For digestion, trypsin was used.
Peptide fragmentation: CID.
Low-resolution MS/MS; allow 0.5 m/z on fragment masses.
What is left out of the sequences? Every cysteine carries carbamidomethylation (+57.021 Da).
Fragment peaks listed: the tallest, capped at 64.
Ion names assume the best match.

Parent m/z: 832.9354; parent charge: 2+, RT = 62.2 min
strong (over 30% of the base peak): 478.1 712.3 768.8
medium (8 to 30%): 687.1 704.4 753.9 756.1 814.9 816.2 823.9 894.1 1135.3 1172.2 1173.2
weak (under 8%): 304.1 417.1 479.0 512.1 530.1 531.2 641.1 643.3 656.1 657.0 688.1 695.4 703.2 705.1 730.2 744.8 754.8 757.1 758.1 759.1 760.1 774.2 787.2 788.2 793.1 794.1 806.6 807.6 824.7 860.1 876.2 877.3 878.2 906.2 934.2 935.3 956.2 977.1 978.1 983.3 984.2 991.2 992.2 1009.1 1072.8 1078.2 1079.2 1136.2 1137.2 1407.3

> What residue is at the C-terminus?
Arginine [R].

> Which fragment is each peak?
304.1 [y2 +ER]; 417.1 [y3 +L]; 643.3 [y5 +LL]; 730.2 [y6 +S]; 787.2 [y7 +G]; 934.2 [y8 +F]; 991.2 [y9 +G]; 1078.2 [y10 +S]; 704.4 [y15²⁺]; 753.9 [y16²⁺ +V]; 935.3 [b12]; 712.3 [y6-H2O]; 656.1 [b9-H2O]; 860.1 [b11-H2O]; 703.2 [a10]; 1135.3 [b14 or y11]; 823.9 [precursor-H2O²⁺]; 1079.2 [y10 isotope]

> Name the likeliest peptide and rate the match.
SAVGGGTGSGFGSLLLER, probability 99%

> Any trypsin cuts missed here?
None were missed.

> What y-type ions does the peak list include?
y2, y3, y5, y6, y7, y8, y9, y10, y15 and y16.

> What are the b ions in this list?
b12.